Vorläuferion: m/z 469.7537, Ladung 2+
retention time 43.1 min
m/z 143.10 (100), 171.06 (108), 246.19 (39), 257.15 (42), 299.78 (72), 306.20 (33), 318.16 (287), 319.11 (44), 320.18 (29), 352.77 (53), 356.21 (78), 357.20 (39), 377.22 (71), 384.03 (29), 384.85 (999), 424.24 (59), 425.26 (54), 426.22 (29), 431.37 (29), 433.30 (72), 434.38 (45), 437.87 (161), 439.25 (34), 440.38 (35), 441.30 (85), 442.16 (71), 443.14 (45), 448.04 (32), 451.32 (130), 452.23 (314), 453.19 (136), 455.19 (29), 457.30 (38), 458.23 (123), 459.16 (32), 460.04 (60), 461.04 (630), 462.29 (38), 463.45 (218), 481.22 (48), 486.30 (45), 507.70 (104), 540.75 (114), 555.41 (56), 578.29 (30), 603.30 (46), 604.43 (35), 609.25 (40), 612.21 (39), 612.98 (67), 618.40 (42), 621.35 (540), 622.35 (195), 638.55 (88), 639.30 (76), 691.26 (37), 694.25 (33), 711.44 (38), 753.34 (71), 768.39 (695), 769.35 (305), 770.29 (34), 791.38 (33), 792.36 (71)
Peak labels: {"y4": 458.23, "y5": 621.35, "y6": 768.39, "y6^2+": 384.85, "b2": 171.06, "b3": 318.16, "b4": 481.22, "b5": 578.29, "b6": 691.26, "b7": 792.36, "y4-H2O": 440.38, "y5-H2O": 603.30, "a2": 143.10, "y4-NH3 or y7^2+": 441.30, "p-H2O^2+": 461.04, "y4 M+1": 459.16, "y5 M+1": 622.35, "y6 M+1": 769.35}
Proposed sequence: GIM(ox)YPLTK (99%)
PTMs: oxidation on M3
Molecular formula: C43H71N9O12S
Monoisotopic mass: 937.4943 Da
Share of listed intensity explained: 59%
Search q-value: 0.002
Protein: Membrane protein insertase YidC (yidC, P65625)
Order taken from the database: G1-I2

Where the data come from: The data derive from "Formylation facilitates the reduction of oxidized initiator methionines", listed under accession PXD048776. organism=Escherichia coli. Enzyme: trypsin. Acquired with CID fragmentation. Fragment tolerance: 0.5 m/z.